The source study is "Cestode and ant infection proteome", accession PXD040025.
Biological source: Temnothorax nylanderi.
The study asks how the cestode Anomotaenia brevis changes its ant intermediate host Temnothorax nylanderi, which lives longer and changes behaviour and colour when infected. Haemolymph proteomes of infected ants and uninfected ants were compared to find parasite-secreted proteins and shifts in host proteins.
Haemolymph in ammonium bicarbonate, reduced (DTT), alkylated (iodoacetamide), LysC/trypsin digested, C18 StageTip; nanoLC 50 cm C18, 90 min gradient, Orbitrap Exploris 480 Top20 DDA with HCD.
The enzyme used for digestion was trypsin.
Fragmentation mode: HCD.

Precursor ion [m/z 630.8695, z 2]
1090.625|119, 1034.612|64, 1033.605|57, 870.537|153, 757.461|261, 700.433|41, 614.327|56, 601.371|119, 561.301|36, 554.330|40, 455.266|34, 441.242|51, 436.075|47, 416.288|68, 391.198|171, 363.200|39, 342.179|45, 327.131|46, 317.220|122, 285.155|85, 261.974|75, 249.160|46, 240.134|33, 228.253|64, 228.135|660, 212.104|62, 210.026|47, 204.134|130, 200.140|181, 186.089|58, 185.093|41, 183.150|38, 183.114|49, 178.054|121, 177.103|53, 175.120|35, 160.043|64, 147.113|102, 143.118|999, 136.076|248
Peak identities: 147.113 (y1), 204.134 (y2), 317.220 (y3), 416.288 (y4), 601.371 (y6), 700.433 (y7), 757.461 (y8), 870.537 (y9), 1033.605 (y10), 1090.625 (y11), 228.135 (b2), 391.198 (b3), 561.301 (b5), 143.118 (a1), 200.140 (a2), 363.200 (a3), 186.089 (GQ internal), 285.155 (VGQ internal), 342.179 (GVGQ internal), 136.076 (imm. Y), 1034.612 (y10+i)
Suggested sequence: [+57.0215]-LGYLGVGQVIGK (0.90)
Explained intensity: 79%
Bond coverage: 10 of 11
Neutral mass: 1259.724 Da
Order taken from the database: G7-Q8